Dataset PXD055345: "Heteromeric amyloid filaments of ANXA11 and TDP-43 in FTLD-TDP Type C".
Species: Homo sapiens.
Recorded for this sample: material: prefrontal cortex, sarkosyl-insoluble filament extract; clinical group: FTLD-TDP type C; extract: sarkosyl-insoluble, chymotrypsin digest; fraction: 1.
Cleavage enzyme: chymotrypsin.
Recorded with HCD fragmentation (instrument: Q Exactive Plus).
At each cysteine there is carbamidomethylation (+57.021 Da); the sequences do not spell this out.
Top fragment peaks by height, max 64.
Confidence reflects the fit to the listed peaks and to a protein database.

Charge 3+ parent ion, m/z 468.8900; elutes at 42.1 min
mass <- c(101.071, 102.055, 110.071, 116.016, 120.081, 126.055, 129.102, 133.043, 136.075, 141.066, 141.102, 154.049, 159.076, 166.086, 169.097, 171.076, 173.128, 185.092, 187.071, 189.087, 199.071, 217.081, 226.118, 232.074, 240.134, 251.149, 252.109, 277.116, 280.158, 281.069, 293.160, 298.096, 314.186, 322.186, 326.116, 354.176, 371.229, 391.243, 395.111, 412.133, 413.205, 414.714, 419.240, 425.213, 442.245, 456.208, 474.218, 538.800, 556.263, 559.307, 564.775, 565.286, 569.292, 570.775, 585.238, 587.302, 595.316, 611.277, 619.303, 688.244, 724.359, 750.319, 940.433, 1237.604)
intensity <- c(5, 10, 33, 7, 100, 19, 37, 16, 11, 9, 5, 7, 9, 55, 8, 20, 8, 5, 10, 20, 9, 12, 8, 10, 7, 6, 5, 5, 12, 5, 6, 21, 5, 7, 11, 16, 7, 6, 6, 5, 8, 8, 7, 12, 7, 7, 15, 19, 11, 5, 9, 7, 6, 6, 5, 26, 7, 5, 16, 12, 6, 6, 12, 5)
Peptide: SEKELICHNQF
Assignment confidence: very high
Chemical formula: C60H93N17O20S
Calculated monoisotopic mass: 1403.6503 Da
Error: -1.5 ppm
Intensity explained: 48%
Bond coverage: 5 of 10
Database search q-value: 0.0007
Residues whose order the peaks leave open: S1-E2, K3-E4, I6-N9
Annotation: Imm-F 120.081, y1 166.086, Imm-H 110.071, b5 587.302, int. CH 298.096, a2 189.087, Imm-C(cam) 133.043, b4 474.218, y5-NH3 688.244, b2 217.081, b9 2+ 556.263, Imm-E 102.055, b2-H2O 199.071, b4-H2O 456.208, int. KEL 371.229, b5-H2O 569.292, Imm-Q 101.071, a5 559.307, y2-NH3 277.116, int. HN 252.109